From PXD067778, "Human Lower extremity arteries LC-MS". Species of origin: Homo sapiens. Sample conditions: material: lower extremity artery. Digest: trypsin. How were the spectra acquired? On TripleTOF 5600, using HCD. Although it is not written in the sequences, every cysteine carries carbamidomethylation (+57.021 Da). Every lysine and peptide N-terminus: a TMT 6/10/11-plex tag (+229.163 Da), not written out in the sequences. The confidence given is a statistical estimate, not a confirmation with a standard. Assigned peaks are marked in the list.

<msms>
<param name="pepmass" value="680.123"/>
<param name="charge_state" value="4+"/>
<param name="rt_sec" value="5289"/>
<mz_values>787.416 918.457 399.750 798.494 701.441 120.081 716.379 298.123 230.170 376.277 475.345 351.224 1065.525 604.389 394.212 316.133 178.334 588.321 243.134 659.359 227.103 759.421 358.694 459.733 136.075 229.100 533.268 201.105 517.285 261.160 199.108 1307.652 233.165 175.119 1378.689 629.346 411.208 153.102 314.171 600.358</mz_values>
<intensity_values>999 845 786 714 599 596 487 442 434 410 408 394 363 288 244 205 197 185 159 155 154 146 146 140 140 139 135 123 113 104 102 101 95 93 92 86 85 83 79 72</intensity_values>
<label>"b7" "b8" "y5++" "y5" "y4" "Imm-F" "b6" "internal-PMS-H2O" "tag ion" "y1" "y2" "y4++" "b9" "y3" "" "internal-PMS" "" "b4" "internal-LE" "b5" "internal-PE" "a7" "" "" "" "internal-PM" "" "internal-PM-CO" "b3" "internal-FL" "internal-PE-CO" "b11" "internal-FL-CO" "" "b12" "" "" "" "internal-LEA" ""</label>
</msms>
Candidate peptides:
* GTEAAGAMFLEAIPMSIPPEVK | 99%
Modifications: only the fixed ones | Formula: C117[13C]8H203N25[15N]2O35S2 | Matched intensity: 87% | Bonds covered: 14 of 21 | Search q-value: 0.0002 | Source protein: Alpha-1-antitrypsin (SERPINA1, P01009) | Residues: 368-389 | Taxon: Homo sapiens | Neutral mass: 2716.463 Da